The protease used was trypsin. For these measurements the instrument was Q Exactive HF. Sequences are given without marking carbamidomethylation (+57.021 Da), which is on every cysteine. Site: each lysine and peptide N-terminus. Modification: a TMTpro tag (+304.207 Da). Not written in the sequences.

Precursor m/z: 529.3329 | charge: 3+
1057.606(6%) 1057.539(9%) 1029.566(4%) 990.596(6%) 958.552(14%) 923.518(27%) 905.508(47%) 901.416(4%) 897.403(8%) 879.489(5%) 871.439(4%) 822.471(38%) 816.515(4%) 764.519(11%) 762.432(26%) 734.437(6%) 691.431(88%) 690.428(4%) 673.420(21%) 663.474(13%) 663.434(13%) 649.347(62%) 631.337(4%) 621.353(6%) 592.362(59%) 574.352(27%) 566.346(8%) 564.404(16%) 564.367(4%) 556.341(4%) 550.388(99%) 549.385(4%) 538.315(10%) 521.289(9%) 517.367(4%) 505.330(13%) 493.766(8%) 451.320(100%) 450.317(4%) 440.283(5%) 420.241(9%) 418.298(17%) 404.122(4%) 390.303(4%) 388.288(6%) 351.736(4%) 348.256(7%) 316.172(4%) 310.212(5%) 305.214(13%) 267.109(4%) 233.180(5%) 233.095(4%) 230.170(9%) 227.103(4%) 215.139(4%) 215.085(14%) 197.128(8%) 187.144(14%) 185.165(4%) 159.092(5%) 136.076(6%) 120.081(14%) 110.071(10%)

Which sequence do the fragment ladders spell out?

The precursor appears at m/z 529.3329 with charge 3+; its neutral mass is 1584.977 Da.

y fragments, read from the C-terminus, starting with one water and one proton (19.018):
y1 451.320: +432.302 = K(+304.21)
y2 550.388: +99.068 = V
y3 663.474: +113.086 = L/I
y4 764.519: +101.045 = T
Final y -> MH+: 821.47 = a gap, not read here

For the b series, read from the N-terminus and start from a proton (1.007):
b1 418.298: +417.291 = L/I with the terminal +304.21
b2 505.330: +87.032 = S
b3 592.362: +87.032 = S
b4 691.431: +99.069 = V
b5 822.471: +131.040 = M
b6 923.518: +101.047 = T
Between the last b ion and the whole peptide (MH+ - H2O): 644.46 = a gap, not read here

The peptide assignment is LSSVMTIVK, for which the calculated mass is 1584.977 Da. The mass differences alone cannot distinguish L from I.

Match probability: 99%
Assignments: internal TI-CO (187.144); internal TI-H2O (197.128); internal MT-H2O (215.085); internal TI (215.139); internal MT (233.095); whole tag (305.214); a1 (390.303); b1 (418.298); y1 (451.320); b2 (505.330); y2 (550.388); a3 (564.367); b3-H2O (574.352); b3 (592.362); a4 (663.434); y3 (663.474); b4-H2O (673.420); b4 (691.431); y4 (764.519); b5 (822.471); b6-H2O (905.508); b6 (923.518)